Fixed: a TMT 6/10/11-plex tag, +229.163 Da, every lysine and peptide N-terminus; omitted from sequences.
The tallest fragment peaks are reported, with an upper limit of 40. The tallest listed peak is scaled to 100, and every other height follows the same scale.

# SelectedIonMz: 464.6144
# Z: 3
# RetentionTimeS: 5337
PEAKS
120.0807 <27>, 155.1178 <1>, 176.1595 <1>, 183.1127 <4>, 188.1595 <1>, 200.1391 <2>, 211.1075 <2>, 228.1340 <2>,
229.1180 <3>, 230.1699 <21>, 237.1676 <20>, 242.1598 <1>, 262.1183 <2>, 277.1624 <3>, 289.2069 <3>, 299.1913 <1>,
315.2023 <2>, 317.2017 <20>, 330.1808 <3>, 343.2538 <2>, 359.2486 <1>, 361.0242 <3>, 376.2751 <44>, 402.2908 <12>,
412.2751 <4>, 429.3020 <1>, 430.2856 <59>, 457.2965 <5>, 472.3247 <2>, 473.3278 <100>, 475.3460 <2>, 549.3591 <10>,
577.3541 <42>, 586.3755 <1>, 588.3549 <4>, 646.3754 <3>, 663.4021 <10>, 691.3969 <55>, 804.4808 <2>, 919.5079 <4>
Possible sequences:
- SLFNLDPK (confidence 0.99)
Modified residues: only the fixed ones | Calculated monoisotopic mass: 1390.8226 Da | Error: -0.9 ppm | Bonds covered: 7 of 7 | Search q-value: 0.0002 | Taxon: Drosophila melanogaster | Neutral mass: 1390.821 Da | Order not shown by the fragments: none
Ion assignments: 120.0807: imm(F), 200.1391: int. NL-CO, 228.1340: int. NL, 229.1180: int. LD, 230.1699: whole tag, 237.1676: y2^2+, 262.1183: int. FN, 289.2069: a1, 317.2017: b1, 359.2486: y1-NH3, 376.2751: y1, 402.2908: a2, 412.2751: b2-H2O, 430.2856: b2, 473.3278: y2, 549.3591: a3, 577.3541: b3, 588.3549: y3, 663.4021: a4, 691.3969: b4, 804.4808: b5, 919.5079: b6

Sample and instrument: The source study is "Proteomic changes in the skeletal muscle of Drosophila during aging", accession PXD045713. Source species: Drosophila melanogaster. The sample: run type: fraction series; strain: w1118; material: thorax (skeletal muscle), male; mixed conditions: age 1 week and 8 weeks; fraction: 8. The digesting enzyme was trypsin. The measurements used Orbitrap Fusion as the mass spectrometer and HCD for fragmentation.